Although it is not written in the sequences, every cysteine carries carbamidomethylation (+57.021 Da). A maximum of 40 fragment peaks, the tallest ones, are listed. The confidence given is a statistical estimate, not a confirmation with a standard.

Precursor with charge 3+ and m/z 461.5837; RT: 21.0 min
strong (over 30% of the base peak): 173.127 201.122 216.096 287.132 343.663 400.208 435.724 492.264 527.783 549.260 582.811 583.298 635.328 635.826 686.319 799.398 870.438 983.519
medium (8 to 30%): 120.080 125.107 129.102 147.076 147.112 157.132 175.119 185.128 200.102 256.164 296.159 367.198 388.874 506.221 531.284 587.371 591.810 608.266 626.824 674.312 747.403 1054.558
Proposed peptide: LSQALALHSESAR (confidence 0.99)
Molecular formula: C58H99N19O20
Error: -1.5 ppm
Intensity explained: 82%
Bond coverage: 9 of 12
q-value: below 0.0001
Protein match: Ufm1-specific protease (odr-8, Q94218)
Taxon: Caenorhabditis elegans
Peak identities: 175.119: y1, 549.260: y5, 686.319: y6, 343.663: y6^2, 799.398: y7, 400.208: y7^2, 870.438: y8, 435.724: y8^2, 983.519: y9, 492.264: y9^2, 1054.558: y10, 527.783: y10^2, 591.810: y11^2, 635.328: y12^2, 201.122: b2, 582.811: y11-H2O^2, 583.298: y11-NH3^2, 173.127: a2, 157.132: internal AL-CO, 185.128: internal AL, 200.102: internal QA, 216.096: internal SQ, 256.164: internal ALA, 287.132: internal SQA, 635.826: y12^2 iso1

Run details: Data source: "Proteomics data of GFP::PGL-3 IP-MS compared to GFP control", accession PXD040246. Species of origin: Caenorhabditis elegans. The sample: material: embryos; treatment: heat stress (26 °C); extract: GFP-Trap immunoprecipitation. Digestion was done with trypsin. Fragmentation was carried out by HCD, with Orbitrap Exploris 480 as the instrument.